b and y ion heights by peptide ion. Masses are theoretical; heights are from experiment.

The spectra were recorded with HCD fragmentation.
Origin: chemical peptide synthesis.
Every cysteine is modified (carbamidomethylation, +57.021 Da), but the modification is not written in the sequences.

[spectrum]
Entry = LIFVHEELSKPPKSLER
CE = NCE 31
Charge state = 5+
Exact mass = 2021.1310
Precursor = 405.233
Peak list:
175.1190 (15) [y1] 227.1754 (5) [b2] 252.6425 (1) [y4++] 276.1642 (7) [y7+++] 304.1616 (14) [y2] 316.6899 (2) [y5++]
365.2163 (26) [y6++] 413.7427 (100) [y7++] 417.2456 (10) [y3] 477.7902 (5) [y8++] 504.2776 (37) [y4] 517.2826 (67) [y13+++]
521.3062 (7) [y9++] 550.3054 (19) [y14+++] 577.8482 (6) [y10++] 599.3282 (18) [y15+++] 632.3726 (12) [y5] 642.3695 (7) [y11++]
706.8908 (22) [y12++] 729.4254 (42) [y6] 775.4203 (13) [y13++] 826.4781 (44) [y7] 868.4564 (2) [b7] 954.5731 (2) [y8]
981.5404 (1) [b8] 1041.6051 (3) [y9]

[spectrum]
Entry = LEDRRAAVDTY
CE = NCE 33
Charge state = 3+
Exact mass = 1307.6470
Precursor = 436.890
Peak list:
182.0812 (22) [y1] 243.1339 (1) [b2] 283.1288 (2) [y2] 335.6852 (5) [b5++] 371.2037 (2) [b6++] 398.2034 (1) [y7++]
406.7223 (8) [b7++] 456.2565 (8) [b8++] 513.7700 (100) [b9++] 514.2620 (50) [b4] 564.2938 (6) [b10++] 795.3995 (5) [y7]

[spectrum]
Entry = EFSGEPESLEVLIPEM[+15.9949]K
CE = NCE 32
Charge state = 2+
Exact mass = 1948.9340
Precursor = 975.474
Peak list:
277.1183 (6) [b2] 294.1482 (16) [y2] 421.1718 (3) [b4] 423.1908 (3) [y3] 520.2436 (100) [y4] 550.2144 (4) [b5]
633.3276 (12) [y5] 700.8707 (2) [y12++] 746.4117 (5) [y6] 845.4801 (3) [y7] 974.5227 (3) [y8] 976.4258 (2) [b9]
1105.4684 (2) [b10] 1174.6388 (3) [y10] 1204.5369 (1) [b11] 1303.6814 (1) [y11] 1400.7341 (9) [y12]

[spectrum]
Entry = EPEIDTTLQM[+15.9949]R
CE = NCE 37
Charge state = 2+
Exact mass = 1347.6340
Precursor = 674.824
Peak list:
175.1190 (41) [y1] 227.1026 (50) [b2] 322.1544 (26) [y2] 356.1452 (15) [b3] 450.2129 (29) [y3] 563.2970 (41) [y4]
664.3447 (38) [y5] 765.3923 (59) [y6] 880.4193 (100) [y7] 993.5034 (29) [y8] 1122.5459 (15) [y9]

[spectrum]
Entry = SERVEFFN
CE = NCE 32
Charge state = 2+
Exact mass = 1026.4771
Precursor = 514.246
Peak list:
133.0608 (88) [y1] 217.0819 (2) [b2] 280.1292 (15) [y2] 301.1506 (3) [b5++] 373.1830 (11) [b3] 374.6848 (3) [b6++]
472.2514 (5) [b4] 601.2940 (74) [b5] 748.3624 (100) [b6] 811.4097 (3) [y6] 895.4308 (56) [b7]

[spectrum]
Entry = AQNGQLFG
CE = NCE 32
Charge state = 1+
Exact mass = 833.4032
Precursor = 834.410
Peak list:
200.1030 (100) [b2] 223.1077 (25) [y2] 314.1459 (33) [b3] 336.1918 (8) [y3] 371.1674 (73) [b4] 499.2259 (40) [b5]
612.3100 (25) [b6]

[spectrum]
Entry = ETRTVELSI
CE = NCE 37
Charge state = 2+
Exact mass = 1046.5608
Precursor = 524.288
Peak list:
132.1019 (34) [y1] 219.1339 (42) [y2] 387.1987 (5) [b3] 488.2463 (4) [b4] 560.3290 (2) [y5] 587.3148 (18) [b5]
716.3574 (100) [b6] 829.4414 (22) [b7] 916.4734 (12) [b8]

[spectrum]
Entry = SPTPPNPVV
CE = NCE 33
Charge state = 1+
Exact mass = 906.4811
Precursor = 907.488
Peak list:
185.0921 (2) [b2] 286.1397 (2) [b3] 314.2074 (9) [y3] 383.1925 (2) [b4] 428.2504 (2) [y4] 525.3031 (6) [y5]
594.2882 (11) [b6] 622.3559 (100) [y6] 691.3409 (1) [b7] 723.4036 (2) [y7] 790.4094 (3) [b8]

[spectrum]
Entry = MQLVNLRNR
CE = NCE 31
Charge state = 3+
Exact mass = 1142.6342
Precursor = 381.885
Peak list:
175.1190 (19) [y1] 260.1064 (10) [b2] 279.6772 (6) [y4++] 289.1619 (10) [y2] 336.6986 (9) [y5++] 386.2328 (32) [y6++]
442.7749 (100) [y7++] 506.8042 (61) [y8++] 672.3900 (3) [y5] 771.4584 (3) [y6]

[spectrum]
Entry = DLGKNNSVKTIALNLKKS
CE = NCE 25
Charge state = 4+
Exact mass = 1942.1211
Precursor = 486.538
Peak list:
106.0499 (5) [y1] 229.1183 (14) [b2] 234.1448 (5) [y2] 238.1656 (2) [y4++] 295.1870 (4) [y5++] 351.7291 (4) [y6++]
362.2398 (6) [y3] 365.1799 (3) [b7++] 372.5764 (3) [y10+++] 387.2476 (1) [y7++] 443.7896 (1) [y8++] 494.3135 (7) [y9++]
510.6385 (4) [y14+++] 529.2855 (2) [b10++] 553.3369 (6) [y15+++] 558.3610 (12) [y10++] 572.3440 (100) [y16+++] 585.8275 (5) [b11++]
589.3668 (12) [y5] 613.3668 (7) [b17+++] 621.3461 (16) [b12++] 642.3206 (2) [b6] 677.8881 (5) [b13++] 702.4509 (3) [y6]
729.3526 (3) [b7] 734.9095 (2) [b14++] 765.4541 (4) [y14++] 773.4880 (2) [y7] 828.4210 (5) [b8]

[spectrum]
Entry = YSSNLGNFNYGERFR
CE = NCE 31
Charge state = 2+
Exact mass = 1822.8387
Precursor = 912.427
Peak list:
175.1190 (100) [y1] 251.1026 (54) [b2] 322.1874 (56) [y2] 452.1776 (39) [b4] 478.2885 (81) [y3] 544.7672 (9) [y8++]
565.2617 (50) [b5] 601.7887 (13) [y9++] 630.2994 (52) [y10++] 664.3525 (24) [y5] 686.8415 (61) [y11++] 743.8629 (33) [y12++]
787.3790 (81) [y13++] 827.4158 (30) [y6] 830.8950 (70) [y14++] 883.3945 (24) [b8] 941.4588 (20) [y7] 997.4374 (7) [b9]
1088.5272 (24) [y8] 1160.5007 (7) [b10] 1202.5702 (7) [y9] 1259.5916 (48) [y10] 1346.5648 (7) [b12] 1502.6659 (26) [b13]
1649.7343 (19) [b14]

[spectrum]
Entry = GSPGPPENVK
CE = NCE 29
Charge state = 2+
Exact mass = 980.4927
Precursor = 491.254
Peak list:
145.0608 (2) [b2] 147.1128 (2) [y1] 299.1350 (2) [b4] 342.1898 (31) [y6++] 370.7005 (1) [y7++] 419.2269 (100) [y8++]
586.3195 (6) [y5] 683.3723 (19) [y6] 740.3937 (20) [y7] 837.4465 (5) [y8]

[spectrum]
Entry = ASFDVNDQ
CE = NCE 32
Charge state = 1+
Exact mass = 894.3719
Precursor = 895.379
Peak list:
147.0764 (28) [y1] 159.0764 (31) [b2] 262.1034 (30) [y2] 306.1448 (4) [b3] 376.1463 (26) [y3] 421.1718 (100) [b4]
475.2147 (22) [y4] 520.2402 (22) [b5] 634.2831 (4) [b6] 749.3101 (6) [b7]